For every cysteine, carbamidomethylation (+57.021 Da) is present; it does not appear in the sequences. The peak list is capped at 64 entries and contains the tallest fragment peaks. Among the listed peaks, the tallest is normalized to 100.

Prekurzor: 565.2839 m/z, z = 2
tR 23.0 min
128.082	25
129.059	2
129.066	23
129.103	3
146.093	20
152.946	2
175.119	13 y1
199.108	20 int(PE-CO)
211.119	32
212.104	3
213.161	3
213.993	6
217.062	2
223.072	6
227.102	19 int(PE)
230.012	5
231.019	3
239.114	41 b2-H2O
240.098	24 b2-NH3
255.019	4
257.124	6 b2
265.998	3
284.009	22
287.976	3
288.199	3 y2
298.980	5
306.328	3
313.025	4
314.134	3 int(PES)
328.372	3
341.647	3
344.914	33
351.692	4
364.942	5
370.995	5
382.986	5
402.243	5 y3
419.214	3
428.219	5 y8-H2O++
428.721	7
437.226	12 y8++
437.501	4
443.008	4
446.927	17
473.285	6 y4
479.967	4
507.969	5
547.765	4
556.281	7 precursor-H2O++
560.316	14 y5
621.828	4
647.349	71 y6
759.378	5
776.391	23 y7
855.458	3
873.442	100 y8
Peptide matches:
1. QQPESSANIR, 99%
Matched intensity: 56%; Source protein: Fc receptor-like protein 2 (FCRL2, Q96LA5); Residues the ladder does not order: none

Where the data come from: Species sampled: Homo sapiens. The experiment used HCD for fragmentation.